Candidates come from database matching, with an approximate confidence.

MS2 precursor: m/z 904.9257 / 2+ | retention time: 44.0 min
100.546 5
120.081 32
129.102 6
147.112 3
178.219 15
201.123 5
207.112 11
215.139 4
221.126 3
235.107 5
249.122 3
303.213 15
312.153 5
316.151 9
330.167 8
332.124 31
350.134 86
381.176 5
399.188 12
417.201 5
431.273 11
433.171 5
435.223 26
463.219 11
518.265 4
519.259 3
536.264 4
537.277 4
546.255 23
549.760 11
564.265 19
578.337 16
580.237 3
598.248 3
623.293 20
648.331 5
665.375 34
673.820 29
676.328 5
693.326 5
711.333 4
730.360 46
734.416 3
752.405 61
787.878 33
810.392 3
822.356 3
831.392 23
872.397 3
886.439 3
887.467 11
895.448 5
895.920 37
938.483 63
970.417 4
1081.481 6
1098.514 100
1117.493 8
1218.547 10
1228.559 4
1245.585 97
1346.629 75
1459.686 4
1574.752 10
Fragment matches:
* 147.112 = y1
* 303.213 = y2
* 431.273 = y3
* 578.337 = y4
* 665.375 = y5
* 752.405 = y6
* 938.483 = y7
* 1098.514 = y8
* 549.760 = y8++
* 1245.585 = y9
* 623.293 = y9++
* 1346.629 = y10
* 673.820 = y10++
* 730.360 = y11++
* 1574.752 = y12
* 787.878 = y12++
* 831.392 = y13++
* 235.107 = b2
* 350.134 = b3
* 463.219 = b4
* 564.265 = b5
* 711.333 = b6
* 129.102 = y1-H2O
* 1081.481 = y8-NH3
* 1228.559 = y9-NH3
* 332.124 = b3-H2O
* 546.255 = b5-H2O
* 693.326 = b6-H2O
* 207.112 = a2
* 435.223 = a4
* 536.264 = a5
* 895.920 = parent-H2O++
* 215.139 = internal LT
* 221.126 = internal TF-CO
* 249.122 = internal TF
* 312.153 = internal DLT-H2O
* 316.151 = internal SDL
* 330.167 = internal DLT
* 417.201 = internal SDLT
* 519.259 = internal SFQR
* 120.081 = immonium F
Call: FSDLTFC[+57.0215]WSSFQRK - 99%
Formula: C83H117N21O23S
Error: +0.9 ppm
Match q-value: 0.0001
Precursor neutral mass: 1807.837 Da
Residues whose order the peaks leave open: none

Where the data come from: Experimental condition: run type: standard; material: synthetic tryptic peptide pool. The instrument was Orbitrap Fusion ETD, and the fragmentation method was HCD. Source: synthetic peptides.